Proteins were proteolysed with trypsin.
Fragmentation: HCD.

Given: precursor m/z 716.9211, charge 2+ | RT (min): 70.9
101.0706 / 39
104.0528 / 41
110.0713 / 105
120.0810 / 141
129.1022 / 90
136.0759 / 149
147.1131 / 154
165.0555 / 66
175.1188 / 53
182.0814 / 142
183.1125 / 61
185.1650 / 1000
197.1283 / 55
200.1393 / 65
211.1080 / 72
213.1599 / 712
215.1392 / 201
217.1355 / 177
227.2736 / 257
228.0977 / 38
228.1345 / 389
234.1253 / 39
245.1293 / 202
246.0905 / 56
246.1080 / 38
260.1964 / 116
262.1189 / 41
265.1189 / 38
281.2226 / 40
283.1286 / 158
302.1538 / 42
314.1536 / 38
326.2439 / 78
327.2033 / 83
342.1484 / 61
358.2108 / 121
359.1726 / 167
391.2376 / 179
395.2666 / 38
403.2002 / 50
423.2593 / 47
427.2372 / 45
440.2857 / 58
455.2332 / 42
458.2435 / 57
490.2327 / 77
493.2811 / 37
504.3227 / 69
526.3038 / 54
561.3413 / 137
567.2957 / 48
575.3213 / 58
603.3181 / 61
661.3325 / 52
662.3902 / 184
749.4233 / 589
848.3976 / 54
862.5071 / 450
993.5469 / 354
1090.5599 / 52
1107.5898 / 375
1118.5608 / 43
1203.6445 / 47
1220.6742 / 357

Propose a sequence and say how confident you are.
LVLNMLSTGLMIK (99%)

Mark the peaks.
{"104.0528": "M immonium", "129.1022": "y1-H2O", "147.1131": "y1", "185.1650": "a2", "200.1393": "internal LN-CO", "213.1599": "b2", "228.0977": "internal STG-H2O", "228.1345": "internal LN", "246.0905": "internal NM", "246.1080": "internal STG", "260.1964": "y2", "302.1538": "internal GLM", "326.2439": "b3", "327.2033": "internal VLN", "359.1726": "internal LNM", "391.2376": "y3", "403.2002": "internal TGLM", "423.2593": "b4-NH3", "440.2857": "b4", "458.2435": "internal VLNM", "504.3227": "y4", "561.3413": "y5", "662.3902": "y6", "749.4233": "y7", "862.5071": "y8", "993.5469": "y9", "1090.5599": "y10-NH3", "1107.5898": "y10", "1203.6445": "y11-NH3", "1220.6742": "y11"}

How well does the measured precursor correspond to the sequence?
A theoretical m/z of 716.9169 puts the error at +5.8 ppm.

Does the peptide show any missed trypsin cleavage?
No.

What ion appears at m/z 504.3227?
The peak at m/z 504.3227 is assigned to y4, which represents the last 4 residues (LMIK), charge 1+.

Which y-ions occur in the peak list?
y1, y2, y3, y4, y5, y6, y7, y8, y9, y10 and y11.